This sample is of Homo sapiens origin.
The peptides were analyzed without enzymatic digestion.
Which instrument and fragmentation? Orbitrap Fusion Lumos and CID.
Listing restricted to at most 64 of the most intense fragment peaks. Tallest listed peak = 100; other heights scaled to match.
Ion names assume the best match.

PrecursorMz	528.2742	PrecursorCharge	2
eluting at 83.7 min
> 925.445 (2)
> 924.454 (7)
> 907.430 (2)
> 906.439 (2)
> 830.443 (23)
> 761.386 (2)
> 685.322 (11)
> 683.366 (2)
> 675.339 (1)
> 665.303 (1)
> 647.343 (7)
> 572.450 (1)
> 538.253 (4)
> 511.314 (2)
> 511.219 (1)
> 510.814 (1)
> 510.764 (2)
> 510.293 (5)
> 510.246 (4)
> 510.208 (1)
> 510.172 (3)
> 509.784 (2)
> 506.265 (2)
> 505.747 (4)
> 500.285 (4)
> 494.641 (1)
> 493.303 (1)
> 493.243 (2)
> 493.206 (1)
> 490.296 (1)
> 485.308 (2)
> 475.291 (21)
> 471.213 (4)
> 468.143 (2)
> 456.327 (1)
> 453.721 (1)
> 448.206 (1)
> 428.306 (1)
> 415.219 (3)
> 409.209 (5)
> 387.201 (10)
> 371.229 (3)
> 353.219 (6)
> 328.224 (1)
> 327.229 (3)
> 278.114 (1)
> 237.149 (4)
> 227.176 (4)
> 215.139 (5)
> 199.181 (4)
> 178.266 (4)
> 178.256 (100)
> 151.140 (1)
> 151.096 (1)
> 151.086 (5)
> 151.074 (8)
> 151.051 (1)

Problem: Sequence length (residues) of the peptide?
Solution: A total of 9 residues.

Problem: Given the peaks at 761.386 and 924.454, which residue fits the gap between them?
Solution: Gap 163.068: tyrosine (Y), residue mass 163.063.

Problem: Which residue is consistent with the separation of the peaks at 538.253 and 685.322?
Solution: Subtraction gives 147.069, which matches the residue mass of phenylalanine (F) (147.068).

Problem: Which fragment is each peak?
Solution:
- y3, 409.209
- y4, 538.253
- y5, 685.322
- b4, 371.229
- b6, 647.343
- b7, 761.386
- b8, 924.454
- b4-18, 353.219
- b5-18, 500.285
- b8-18, 906.439
- b8-17, 907.430

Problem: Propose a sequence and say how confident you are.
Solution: GLTVFENYL - 99%

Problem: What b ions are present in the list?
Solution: b4, b6, b7 and b8.